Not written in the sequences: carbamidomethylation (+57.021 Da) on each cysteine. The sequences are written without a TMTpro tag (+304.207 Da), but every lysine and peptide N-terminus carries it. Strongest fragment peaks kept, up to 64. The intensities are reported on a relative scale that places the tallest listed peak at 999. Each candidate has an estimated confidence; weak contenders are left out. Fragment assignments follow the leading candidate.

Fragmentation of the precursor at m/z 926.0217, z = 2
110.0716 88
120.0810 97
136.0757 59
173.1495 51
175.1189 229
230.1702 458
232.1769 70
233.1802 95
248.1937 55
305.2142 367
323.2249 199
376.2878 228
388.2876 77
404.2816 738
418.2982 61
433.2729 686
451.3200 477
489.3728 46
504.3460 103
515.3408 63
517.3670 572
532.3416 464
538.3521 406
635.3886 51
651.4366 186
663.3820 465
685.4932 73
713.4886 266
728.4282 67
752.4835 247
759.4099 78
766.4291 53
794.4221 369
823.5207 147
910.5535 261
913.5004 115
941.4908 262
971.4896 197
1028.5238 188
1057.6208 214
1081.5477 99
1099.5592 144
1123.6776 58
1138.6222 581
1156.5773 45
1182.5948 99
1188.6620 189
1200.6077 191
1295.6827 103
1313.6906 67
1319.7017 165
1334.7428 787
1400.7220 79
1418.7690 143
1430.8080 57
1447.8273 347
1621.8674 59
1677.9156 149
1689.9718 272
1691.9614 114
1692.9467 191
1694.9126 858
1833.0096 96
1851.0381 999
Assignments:
1851.0381 precursor
433.2729 b1
451.3200 y1
663.3820 b3
532.3416 b2
538.3521 y2
794.4221 b4
305.2142 intact tag
941.4908 b5
910.5535 y6
752.4835 y4
1057.6208 y7
1200.6077 b8
1188.6620 y8
1028.5238 b6
651.4366 y3
1319.7017 y9
823.5207 y5
1099.5592 b7
1418.7690 y10
913.5004 a5
504.3460 a2
1295.6827 b9-H2O
1081.5477 b7-H2O
1182.5948 b8-H2O
120.0810 immonium F
1400.7220 b10
1313.6906 b9
766.4291 a4
635.3886 a3
Likeliest peptide: QVMMFSATLSK
How sure: almost certain
Mods: only the fixed ones
Chemical formula: C70[13C]14H141N15[15N]4O22S2
Error: -0.1 ppm
Explained intensity: 50%
Bonds covered: 10 of 10
From protein: RNA helicase (DDX39B, A0A9F2R747)
Protein's organism: Python bivittatus
Observed mass: 1850.029 Da

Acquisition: In terms of species, the sample is from Python bivittatus. The sample: material: heart ventricle tissue; mixed: pooled feeding timepoints (TMT multiplex). Cleaved with trypsin. What were the spectra measured on? Q Exactive HF-X. Note that fragments of known charge are reported as if singly charged.